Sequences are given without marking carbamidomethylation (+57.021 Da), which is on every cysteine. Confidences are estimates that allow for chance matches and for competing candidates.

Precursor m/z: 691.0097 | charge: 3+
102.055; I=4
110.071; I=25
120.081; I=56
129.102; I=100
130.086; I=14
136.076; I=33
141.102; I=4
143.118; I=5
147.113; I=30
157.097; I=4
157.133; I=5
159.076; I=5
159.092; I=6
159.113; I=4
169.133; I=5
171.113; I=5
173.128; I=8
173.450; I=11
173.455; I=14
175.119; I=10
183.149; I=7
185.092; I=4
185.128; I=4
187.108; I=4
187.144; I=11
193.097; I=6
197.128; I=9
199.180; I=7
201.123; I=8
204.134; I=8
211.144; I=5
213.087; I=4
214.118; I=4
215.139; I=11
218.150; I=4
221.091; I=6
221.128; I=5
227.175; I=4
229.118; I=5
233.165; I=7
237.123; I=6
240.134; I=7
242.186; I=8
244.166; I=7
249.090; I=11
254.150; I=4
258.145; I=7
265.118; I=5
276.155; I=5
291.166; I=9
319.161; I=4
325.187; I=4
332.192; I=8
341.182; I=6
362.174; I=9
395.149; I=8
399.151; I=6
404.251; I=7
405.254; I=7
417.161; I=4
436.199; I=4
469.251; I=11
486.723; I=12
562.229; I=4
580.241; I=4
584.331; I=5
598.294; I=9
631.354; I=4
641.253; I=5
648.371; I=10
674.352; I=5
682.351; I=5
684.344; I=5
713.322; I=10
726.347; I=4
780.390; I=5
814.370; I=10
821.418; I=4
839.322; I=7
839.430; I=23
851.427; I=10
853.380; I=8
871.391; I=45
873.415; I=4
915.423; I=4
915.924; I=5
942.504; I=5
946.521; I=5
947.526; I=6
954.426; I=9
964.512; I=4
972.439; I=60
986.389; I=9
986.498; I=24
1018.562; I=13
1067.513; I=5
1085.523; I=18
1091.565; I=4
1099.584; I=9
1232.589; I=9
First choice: LKGYETFFLTGTDEHGQK
Match confidence: 99%
Mods: none | Elemental formula: C94H139N23O30 | Explained intensity: 62% | Bond coverage: 11 of 17 | Measured neutral mass: 2070.007 Da
Fragment ions: y1 (147.113), y3 (332.192), y4 (469.251), y5 (598.294), y6 (713.322), y7 (814.370), y8 (871.391), y8++ (436.199), y9 (972.439), y9++ (486.723), y10 (1085.523), y11 (1232.589), y16++ (915.423), b2 (242.186), b7 (839.430), b8 (986.498), b9 (1099.584), y1-H2O (129.102), y1-NH3 (130.086), y2-NH3 (258.145), y8-H2O (853.380), y9-H2O (954.426), y10-H2O (1067.513), b3-H2O++ (141.102), b6-H2O (674.352), b7-H2O (821.418), TG internal (159.076), LT-CO internal (187.144), GY-CO internal (193.097), LT-H2O internal (197.128), LT internal (215.139), GY internal (221.091), imm E (102.055), imm H (110.071), imm F (120.081), imm Y (136.076), y16++ 13C (915.924)

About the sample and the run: Organisms in this study: Sulfurospirillum multivorans and Sulfurospirillum cavolei NBRC 109482. Experimental condition: material: cells; extract: crude extract, short SDS gel cleanup. Peptides were generated by digestion with trypsin. Instrument: Orbitrap Fusion, HCD.